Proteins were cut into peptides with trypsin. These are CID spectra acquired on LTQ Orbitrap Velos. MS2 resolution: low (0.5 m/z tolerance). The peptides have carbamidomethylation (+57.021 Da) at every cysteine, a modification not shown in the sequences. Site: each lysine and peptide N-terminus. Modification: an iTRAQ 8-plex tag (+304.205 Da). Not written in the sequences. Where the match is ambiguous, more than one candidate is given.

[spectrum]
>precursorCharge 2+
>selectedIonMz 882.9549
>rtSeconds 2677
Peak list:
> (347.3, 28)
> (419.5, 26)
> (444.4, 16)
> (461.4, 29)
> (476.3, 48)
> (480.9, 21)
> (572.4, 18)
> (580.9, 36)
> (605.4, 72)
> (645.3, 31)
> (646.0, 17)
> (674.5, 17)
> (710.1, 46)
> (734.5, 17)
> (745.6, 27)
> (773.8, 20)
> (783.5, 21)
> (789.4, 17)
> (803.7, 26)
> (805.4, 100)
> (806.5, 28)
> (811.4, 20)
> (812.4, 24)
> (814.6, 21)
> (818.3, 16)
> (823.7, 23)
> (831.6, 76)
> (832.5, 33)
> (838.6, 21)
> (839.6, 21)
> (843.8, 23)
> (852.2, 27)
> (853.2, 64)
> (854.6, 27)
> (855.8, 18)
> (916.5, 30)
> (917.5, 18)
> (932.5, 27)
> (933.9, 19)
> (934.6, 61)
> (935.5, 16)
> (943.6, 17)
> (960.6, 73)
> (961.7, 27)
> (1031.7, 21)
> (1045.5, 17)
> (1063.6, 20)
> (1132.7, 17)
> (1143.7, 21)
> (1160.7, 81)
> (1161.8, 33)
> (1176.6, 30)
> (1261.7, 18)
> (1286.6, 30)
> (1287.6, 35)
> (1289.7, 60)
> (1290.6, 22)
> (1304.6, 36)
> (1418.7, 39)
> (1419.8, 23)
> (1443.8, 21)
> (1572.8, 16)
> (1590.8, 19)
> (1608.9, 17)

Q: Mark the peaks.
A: 347.3 -> y3, 476.3 -> y4, 605.4 -> y5, 734.5 -> y6, 805.4 -> y7, 934.6 -> y8, 1063.6 -> y9, 1176.6 -> y10, 1304.6 -> y11, 461.4 -> b1, 831.6 -> b4, 960.6 -> b5, 1031.7 -> b6, 1160.7 -> b7, 580.9 -> b7^2+, 1289.7 -> b8, 645.3 -> b8^2+, 1418.7 -> b9, 710.1 -> b9^2+, 745.6 -> b10^2+, 1590.8 -> b11, 1045.5 -> y9-H2O, 1286.6 -> y11-H2O, 1287.6 -> y11-NH3, 572.4 -> b2-NH3, 814.6 -> b4-NH3, 943.6 -> b5-NH3, 1143.7 -> b7-NH3, 1572.8 -> b11-H2O, 674.5 -> a3, 1132.7 -> a7, 806.5 -> y7 13C, 832.5 -> b4 13C, 935.5 -> y8 13C, 961.7 -> b5 13C, 1161.8 -> b7 13C, 1290.6 -> b8 13C, 1419.8 -> b9 13C

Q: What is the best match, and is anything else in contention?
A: {"RQLEEAEEEATR": "very strong"}

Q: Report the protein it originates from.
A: Myosin-10 (Myh10, Q9JLT0, Rattus norvegicus), residues 1884 to 1895 (other genes whose proteins hold it: 1).

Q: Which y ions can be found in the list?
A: y3, y4, y5, y6, y7, y8, y9, y10 and y11.

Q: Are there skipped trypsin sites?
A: 1, after R1.